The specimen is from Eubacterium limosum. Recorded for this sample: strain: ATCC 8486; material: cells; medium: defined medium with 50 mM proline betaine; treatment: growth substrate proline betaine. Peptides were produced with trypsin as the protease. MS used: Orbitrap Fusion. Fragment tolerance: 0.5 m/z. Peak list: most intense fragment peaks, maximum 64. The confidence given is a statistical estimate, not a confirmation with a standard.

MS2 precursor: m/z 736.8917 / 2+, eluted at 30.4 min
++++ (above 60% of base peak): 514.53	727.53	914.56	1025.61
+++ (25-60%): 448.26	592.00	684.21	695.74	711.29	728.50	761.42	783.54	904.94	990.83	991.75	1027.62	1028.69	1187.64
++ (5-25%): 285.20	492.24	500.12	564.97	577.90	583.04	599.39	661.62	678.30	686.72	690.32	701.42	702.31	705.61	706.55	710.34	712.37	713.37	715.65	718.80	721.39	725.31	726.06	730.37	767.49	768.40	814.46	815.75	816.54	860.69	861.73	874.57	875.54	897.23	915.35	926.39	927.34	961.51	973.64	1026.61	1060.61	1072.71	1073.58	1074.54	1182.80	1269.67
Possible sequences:
#1 DADVVVLANQPFGK: almost certain
Modified residues: none | Formula: C66H105N17O21 | Monoisotopic mass: 1471.7671 Da | Cleavages seen: 7 of 13 | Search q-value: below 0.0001 | Neutral mass: 1471.769 Da | Order taken from the database: D1-V4, N9-Q10, P11-F12, G13-K14
Annotated peaks:
448.26	y4
690.32	y6
761.42	y7
874.57	y8
973.64	y9
1072.71	y10
599.39	b6
783.54	b8
1025.61	b10
1269.67	b12
727.53	precursor-H2O^2
1026.61	b10 M+1